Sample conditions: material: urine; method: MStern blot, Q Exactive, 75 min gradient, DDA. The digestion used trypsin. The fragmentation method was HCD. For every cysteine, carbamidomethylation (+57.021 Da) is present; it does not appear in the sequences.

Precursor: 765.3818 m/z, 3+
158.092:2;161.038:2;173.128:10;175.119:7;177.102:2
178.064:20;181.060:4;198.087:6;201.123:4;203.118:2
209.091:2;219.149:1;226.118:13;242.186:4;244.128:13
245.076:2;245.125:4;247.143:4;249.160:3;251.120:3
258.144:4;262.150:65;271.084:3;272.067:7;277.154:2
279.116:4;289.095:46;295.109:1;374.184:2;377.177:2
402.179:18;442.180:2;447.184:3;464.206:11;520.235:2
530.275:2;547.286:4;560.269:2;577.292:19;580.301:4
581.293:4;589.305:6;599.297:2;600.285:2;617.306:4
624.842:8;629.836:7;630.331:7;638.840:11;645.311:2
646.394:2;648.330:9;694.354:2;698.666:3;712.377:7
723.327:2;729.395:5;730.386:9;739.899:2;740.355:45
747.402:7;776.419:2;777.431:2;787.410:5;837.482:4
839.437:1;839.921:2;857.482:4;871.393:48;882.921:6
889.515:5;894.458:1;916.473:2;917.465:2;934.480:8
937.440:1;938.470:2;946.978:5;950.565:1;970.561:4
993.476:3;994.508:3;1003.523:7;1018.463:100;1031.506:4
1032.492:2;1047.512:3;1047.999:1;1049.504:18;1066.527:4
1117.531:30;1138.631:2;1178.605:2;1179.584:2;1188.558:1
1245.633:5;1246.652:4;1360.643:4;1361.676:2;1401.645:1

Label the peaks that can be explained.
175.119 is y1 +R, 262.150 is y2 +S, 377.177 is y3 +D, 464.206 is y4 +S, 577.292 is y5 +L, 740.355 is y6 +Y, 871.393 is y7 +M, 1018.463 is y8 +F, 1117.531 is y9 +V, 1245.633 is y10 +K, 1360.643 is y11 +D, 946.978 is y16 2+, 1003.523 is y17 2+ +L, 289.095 is b2 +CQ, 402.179 is b3 +L, 530.275 is b4 +K, 617.306 is b5 +S, 730.386 is b6 +L, 787.410 is b7 +G, 934.480 is b8 +F, 1049.504 is b9 +D, 589.305 is b10 2+ +K, 638.840 is b11 2+ +V, 712.377 is b12 2+ +F, 158.092 is y1-NH3, 245.125 is y2-NH3, 447.184 is y4-NH3, 560.269 is y5-NH3, 723.327 is y6-NH3, 938.470 is y16-NH3 2+, 994.508 is y17-H2O 2+, 271.084 is b2-H2O, 272.067 is b2-NH3, 599.297 is b5-H2O, 600.285 is b5-NH3, 916.473 is b8-H2O, 580.301 is b10-H2O 2+, 629.836 is b11-H2O 2+, 630.331 is b11-NH3 2+, 374.184 is a3, 173.128 is internal-SL-CO, 201.123 is internal-SL, 219.149 is internal-VF-CO, 242.186 is internal-LK, 244.128 is internal-DK, 247.143 is internal-VF, 249.160 is internal-YL-CO, 251.120 is internal-FM-CO, 258.144 is internal-SLG, 277.154 is internal-YL, 279.116 is internal-FM, 295.109 is internal-MY, 442.180 is internal-FMY

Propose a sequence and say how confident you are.
CQLKSLGFDKVFMYLSDSR - 0.99